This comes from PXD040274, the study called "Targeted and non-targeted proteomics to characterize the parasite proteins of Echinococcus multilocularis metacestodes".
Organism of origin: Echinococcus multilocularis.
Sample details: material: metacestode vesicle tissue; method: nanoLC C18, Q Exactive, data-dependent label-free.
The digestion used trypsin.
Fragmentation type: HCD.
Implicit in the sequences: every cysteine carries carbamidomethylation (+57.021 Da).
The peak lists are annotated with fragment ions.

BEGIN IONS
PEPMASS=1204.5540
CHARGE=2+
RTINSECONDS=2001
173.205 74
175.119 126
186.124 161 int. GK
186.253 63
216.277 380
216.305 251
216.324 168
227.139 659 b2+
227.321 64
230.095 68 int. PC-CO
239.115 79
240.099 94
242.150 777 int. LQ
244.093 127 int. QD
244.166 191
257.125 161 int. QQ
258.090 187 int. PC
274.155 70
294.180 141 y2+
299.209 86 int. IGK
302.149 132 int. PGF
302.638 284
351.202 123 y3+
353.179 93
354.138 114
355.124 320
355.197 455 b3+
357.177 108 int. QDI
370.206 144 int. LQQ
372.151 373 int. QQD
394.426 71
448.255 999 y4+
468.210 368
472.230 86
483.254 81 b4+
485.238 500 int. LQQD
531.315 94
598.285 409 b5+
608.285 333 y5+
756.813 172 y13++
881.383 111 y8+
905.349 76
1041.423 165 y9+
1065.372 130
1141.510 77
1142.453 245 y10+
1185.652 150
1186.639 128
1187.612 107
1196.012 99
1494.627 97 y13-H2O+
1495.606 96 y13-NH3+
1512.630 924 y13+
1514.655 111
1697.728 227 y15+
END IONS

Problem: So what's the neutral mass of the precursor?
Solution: Mass (neutral) 2407.093 Da, computed as (m/z − 1.00728) × 2.

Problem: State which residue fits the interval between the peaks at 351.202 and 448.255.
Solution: The interval measures 97.053 and matches proline (P), residue mass 97.053.

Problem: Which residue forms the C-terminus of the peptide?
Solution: The residue is lysine (K).

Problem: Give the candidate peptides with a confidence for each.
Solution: [Acetyl]-ALQQDIGKPCLTCGSECPGFK [very strong, 99%]

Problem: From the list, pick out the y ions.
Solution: y2, y3, y4, y5, y8, y9, y10, y13 and y15.

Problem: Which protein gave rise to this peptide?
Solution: Four and A half lim domains (A0A068Y1Z9), residues 2 to 22.

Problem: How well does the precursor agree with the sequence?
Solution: m/z (calc) = 1204.5558; error = -1.5 ppm.